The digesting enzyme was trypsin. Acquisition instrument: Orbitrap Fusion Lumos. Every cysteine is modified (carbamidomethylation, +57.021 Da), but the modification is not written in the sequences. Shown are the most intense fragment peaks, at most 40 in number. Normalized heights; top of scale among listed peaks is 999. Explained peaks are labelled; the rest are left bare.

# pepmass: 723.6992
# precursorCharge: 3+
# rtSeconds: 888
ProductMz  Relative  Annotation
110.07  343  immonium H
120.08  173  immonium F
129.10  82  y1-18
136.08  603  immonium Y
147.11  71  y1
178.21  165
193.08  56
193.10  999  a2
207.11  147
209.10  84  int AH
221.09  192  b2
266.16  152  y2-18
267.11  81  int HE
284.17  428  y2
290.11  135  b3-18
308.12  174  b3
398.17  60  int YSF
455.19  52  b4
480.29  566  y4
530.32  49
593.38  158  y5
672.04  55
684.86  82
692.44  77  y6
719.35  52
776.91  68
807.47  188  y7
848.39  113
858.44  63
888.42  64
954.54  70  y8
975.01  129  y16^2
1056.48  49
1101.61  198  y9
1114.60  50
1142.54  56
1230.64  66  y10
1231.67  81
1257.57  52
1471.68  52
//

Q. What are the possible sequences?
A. GYSFYLAHEFFDVLPVHK (99%)

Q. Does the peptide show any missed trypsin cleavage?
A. None present.